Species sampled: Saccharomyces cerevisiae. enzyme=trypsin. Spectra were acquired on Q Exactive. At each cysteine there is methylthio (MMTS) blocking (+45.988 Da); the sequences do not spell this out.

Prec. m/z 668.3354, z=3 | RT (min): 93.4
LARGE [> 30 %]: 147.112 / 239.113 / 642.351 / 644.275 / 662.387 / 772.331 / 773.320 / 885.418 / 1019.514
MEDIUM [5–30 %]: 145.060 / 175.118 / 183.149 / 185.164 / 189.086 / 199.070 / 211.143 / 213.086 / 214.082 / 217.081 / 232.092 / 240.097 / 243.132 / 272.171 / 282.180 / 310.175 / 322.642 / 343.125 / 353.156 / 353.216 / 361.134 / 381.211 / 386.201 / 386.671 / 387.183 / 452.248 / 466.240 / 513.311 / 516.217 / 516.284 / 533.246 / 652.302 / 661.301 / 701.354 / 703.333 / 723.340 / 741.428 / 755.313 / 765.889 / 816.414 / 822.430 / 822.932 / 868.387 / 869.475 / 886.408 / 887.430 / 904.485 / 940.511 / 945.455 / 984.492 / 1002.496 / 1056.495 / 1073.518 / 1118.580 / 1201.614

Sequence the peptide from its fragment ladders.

The 3+ precursor at m/z 668.3354 corresponds to a neutral mass of 2001.984 Da.

From a start of water plus a proton (19.018), the y ions read from the C-terminal end:
y1 147.112: +128.094 = K
y2 310.175: +163.063 = Y
y3 381.211: +71.036 = A
y4 452.248: +71.037 = A
y6 662.387: +210.139 = possibly L/I + P
y8 904.485: +242.098 = possibly N + Q
y9 1019.514: +115.029 = D
y10 1118.580: +99.066 = V
Intact peptide (MH+) less the final y ion: 884.41 = a gap of unknown composition

Starting from a proton (1.007), the b series reads from the N-terminus:
b2 239.113: +238.106 = possibly H + T
b3 353.156: +114.043 = N
b4 516.217: +163.061 = Y
b5 644.275: +128.058 = Q
b6 772.331: +128.056 = Q
b7 885.418: +113.087 = L/I
b8 984.492: +99.074 = V

Combined: <gap 238.106>NYQQLVD<gap 242.098><gap 210.139>AAYK. These steps give only the mass of each gap. Any L could be I.

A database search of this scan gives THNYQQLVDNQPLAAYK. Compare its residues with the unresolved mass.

The gap of 238.106 is TH, calculated 238.107.
The gap of 242.098 is NQ, calculated 242.102.
The gap of 210.139 is PL, calculated 210.137.
Whole peptide: calculated 2001.991 Da, measured 2001.984.

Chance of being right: 99%
Annotation:
147.112	y1+
310.175	y2+
381.211	y3+
452.248	y4+
662.387	y6+
904.485	y8+
1019.514	y9+
1118.580	y10+
239.113	b2+
353.156	b3+
516.217	b4+
644.275	b5+
322.642	b5++
772.331	b6+
386.671	b6++
885.418	b7+
984.492	b8+
755.313	b6-NH3+
868.387	b7-NH3+
183.149	PL-CO internal
211.143	PL internal
282.180	PLA internal
353.216	PLAA internal